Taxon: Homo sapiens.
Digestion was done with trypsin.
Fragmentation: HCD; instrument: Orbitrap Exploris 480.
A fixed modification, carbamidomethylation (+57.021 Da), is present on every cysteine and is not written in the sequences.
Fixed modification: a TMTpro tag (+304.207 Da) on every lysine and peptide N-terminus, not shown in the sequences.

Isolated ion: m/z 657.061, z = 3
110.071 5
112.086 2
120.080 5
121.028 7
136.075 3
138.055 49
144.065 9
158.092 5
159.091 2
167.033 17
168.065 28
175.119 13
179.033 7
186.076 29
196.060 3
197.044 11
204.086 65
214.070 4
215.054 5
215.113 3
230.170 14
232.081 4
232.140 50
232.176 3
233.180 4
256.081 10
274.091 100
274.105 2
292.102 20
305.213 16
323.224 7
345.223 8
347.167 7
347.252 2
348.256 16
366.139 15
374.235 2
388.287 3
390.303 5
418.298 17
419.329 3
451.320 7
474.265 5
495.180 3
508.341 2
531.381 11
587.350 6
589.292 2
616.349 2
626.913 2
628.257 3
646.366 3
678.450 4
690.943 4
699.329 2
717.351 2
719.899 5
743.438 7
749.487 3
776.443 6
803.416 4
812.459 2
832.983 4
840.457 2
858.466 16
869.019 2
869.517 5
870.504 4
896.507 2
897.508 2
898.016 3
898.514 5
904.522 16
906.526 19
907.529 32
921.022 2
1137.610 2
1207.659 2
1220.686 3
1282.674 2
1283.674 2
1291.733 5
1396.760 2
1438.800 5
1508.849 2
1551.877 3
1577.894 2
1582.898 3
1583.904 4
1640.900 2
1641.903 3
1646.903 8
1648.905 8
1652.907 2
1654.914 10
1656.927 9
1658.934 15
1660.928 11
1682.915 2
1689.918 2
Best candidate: no reliable match